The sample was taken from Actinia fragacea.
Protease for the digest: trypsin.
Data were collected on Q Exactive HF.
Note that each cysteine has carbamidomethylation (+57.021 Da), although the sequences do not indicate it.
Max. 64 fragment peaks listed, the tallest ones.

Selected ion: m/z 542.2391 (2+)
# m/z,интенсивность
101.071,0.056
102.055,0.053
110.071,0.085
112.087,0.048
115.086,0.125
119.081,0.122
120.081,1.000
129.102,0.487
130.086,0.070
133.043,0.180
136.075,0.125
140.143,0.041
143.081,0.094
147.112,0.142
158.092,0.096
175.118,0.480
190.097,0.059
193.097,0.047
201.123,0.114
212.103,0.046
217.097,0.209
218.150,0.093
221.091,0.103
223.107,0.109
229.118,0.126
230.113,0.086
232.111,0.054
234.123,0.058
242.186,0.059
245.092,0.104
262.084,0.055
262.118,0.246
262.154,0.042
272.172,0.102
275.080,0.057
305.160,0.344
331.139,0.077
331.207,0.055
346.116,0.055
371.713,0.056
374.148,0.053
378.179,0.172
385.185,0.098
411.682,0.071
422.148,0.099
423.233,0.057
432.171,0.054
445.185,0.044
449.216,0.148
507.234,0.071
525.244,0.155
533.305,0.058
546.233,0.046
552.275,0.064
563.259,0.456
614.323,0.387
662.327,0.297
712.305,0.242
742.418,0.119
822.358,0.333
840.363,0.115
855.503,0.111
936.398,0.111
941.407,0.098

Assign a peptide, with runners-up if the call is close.
FNCVNACAK [99%]

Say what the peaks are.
{"immonium F": 120.081, "y1-H2O": 129.102, "y1-NH3": 130.086, "immonium C(cam)": 133.043, "y1": 147.112, "y2-NH3": 201.123, "y2": 218.150, "a2": 234.123, "b2-NH3": 245.092, "b2": 262.118, "internal NAC": 346.116, "internal NCV": 374.148, "y3": 378.179, "y7++": 411.682, "b3": 422.148, "internal CVNA": 445.185, "y4": 449.216, "y5-NH3": 546.233, "y5": 563.259, "y6": 662.327, "y7": 822.358, "y8": 936.398}

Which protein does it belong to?
WSC domain-containing protein 1-like (LOC116291134, A0A6P8HGN2, Actinia tenebrosa), residues 68 to 76.

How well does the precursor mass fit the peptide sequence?
A theoretical m/z of 542.2391 puts the error at -0.1 ppm.

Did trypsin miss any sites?
Missed sites: 0.

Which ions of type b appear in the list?
b2 and b3.